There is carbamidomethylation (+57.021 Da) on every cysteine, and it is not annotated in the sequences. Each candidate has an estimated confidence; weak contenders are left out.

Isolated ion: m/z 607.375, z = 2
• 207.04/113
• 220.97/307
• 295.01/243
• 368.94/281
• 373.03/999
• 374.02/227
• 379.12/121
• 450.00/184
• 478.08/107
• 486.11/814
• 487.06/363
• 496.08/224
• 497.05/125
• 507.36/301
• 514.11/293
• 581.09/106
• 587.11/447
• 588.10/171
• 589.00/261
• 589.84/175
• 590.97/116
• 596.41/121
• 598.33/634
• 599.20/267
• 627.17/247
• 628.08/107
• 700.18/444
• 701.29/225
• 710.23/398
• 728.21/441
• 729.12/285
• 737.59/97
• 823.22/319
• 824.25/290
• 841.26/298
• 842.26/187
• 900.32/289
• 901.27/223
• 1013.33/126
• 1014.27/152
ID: SLISLLTLPEK, confident, 99%
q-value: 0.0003
Neutral mass: 1212.735 Da
Order not fixed by the main ion series: S1-L2, S4-L5, P9-K11
Assignments:
373.03	y(3)
374.02	y(3) 13C
486.11	y(4)
487.06	y(4) 13C
496.08	b(5)-18
507.36	y(9)(2+)
514.11	b(5)
587.11	y(5)
588.10	y(5) 13C
598.33	parent-18(2+)
627.17	b(6)
628.08	b(6) 13C
700.18	y(6)
701.29	y(6) 13C
710.23	b(7)-18
728.21	b(7)
823.22	b(8)-18
841.26	b(8)
842.26	b(8) 13C
900.32	y(8)
1013.33	y(9)

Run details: Digestion was done with trypsin. Fragmentation technique: CID. Fragments were measured at unit resolution, so match them within 0.5 m/z.